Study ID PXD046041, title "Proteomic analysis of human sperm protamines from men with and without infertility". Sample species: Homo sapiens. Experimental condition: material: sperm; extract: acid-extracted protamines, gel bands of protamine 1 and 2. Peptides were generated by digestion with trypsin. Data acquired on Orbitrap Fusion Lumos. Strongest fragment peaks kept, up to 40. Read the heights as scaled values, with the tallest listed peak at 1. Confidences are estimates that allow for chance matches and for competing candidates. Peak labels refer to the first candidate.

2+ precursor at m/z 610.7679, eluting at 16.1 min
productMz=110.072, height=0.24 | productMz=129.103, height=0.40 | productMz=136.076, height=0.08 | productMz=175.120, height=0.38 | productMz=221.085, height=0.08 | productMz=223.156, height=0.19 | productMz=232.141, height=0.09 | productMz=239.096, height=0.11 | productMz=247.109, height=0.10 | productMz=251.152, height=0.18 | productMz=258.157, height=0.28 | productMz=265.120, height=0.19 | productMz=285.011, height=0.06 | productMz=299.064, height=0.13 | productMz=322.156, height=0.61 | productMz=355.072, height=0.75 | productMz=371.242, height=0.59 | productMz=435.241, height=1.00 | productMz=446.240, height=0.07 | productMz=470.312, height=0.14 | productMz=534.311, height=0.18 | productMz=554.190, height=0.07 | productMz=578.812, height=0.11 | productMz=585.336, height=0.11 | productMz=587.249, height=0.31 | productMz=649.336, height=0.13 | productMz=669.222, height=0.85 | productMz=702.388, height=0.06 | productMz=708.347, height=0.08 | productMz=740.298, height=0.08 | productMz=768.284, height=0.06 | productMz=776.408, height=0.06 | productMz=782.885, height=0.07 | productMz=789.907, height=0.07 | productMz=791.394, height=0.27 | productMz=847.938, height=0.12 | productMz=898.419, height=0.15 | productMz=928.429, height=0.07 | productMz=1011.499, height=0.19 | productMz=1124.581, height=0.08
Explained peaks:
175.120 → y1+ +R
322.156 → y2+ +M(ox)
435.241 → y3+ +L
534.311 → y4+ +V
649.336 → y5+ +D
928.429 → y7+ +KC(triox)
258.157 → y2-CH4SO+
371.242 → y3-CH4SO+
470.312 → y4-CH4SO+
585.336 → y5-CH4SO+
554.190 → b4-H2O+
669.222 → b5-H2O+
768.284 → b6-H2O+
265.120 → a2+
136.076 → Imm-Y
Top hit: EYKC(triox)DVLM(ox)R
Match probability: 0.80
Measured neutral mass: 1219.521 Da